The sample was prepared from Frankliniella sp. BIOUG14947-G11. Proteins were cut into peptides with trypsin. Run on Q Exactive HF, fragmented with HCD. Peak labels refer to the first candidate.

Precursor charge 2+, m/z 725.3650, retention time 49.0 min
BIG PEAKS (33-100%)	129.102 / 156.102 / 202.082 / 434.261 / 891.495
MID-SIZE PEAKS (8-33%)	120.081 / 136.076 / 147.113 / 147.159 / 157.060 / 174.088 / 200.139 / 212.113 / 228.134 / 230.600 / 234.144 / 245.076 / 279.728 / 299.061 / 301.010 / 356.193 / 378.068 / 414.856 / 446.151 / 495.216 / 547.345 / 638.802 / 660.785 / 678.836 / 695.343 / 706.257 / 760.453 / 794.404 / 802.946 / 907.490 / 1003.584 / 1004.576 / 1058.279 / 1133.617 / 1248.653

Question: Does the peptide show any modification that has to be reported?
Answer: Yes, modified as follows: lactylation on K10.

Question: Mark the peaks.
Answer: 129.10 (y1-H2O); 147.11 (y1); 174.09 (a2); 202.08 (b2); 234.14 (y2); 245.08 (DE internal); 434.26 (y3); 446.15 (b4); 547.35 (y4); 760.45 (y6); 891.50 (y7); 1004.58 (y8); 1133.62 (y9); 1248.65 (y10)

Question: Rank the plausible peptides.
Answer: NSDEIMNVIK[+72.0211]SK 90%

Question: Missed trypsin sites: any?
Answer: Zero.

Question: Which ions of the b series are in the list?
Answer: b2 and b4.

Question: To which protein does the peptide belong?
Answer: NADH dehydrogenase [ubiquinone] flavoprotein 2, mitochondrial (LOC113215390, A0A6J1TDG2, Frankliniella occidentalis), residues 136 to 147.